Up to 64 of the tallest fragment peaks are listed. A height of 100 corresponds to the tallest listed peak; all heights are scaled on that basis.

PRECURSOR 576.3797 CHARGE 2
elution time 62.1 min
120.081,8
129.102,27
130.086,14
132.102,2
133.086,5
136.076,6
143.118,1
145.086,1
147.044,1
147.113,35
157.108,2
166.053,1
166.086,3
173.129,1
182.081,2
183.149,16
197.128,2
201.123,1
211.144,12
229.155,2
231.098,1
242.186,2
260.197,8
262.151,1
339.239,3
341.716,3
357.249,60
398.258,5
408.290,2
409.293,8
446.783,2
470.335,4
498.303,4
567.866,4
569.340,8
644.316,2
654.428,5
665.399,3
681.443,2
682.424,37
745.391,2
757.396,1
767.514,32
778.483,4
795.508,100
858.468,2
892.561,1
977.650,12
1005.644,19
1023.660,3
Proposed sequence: RVLEALLPLK
Estimated confidence: high, 99%
Chemical formula: C54H98N14O13 | Calculated monoisotopic mass: 1150.7438 Da | Precursor error: +0.9 ppm | Explained intensity: 87% | Backbone bonds with an ion: 6 of 9 | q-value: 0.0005 | Source protein: Fatty acid synthase (FASN, P49327) | Position in protein: 2382-2391 | Measured neutral mass: 1150.745 Da
Matched peaks: 129.102: y1-H2O; 130.086: y1-NH3; 147.113: y1; 183.149: internal LP-CO; 211.144: internal LP; 242.186: y2-H2O; 260.197: y2; 339.239: y3-H2O; 341.716: b6++; 357.249: y3; 398.258: b7++; 446.783: b8++; 470.335: y4; 498.303: b4; 567.866: p-NH3++; 569.340: b5; 654.428: a6; 665.399: b6-NH3; 682.424: b6; 767.514: a7; 778.483: b7-NH3; 795.508: b7; 892.561: b8; 977.650: a9; 1005.644: b9

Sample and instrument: Sample from Homo sapiens. The sample: strain: LP-1; material: cell line MHC class I immunopeptides; extract: 35% acetonitrile C18 elution. Which protease was used? None; the peptides were measured undigested. Acquired on Q Exactive with HCD.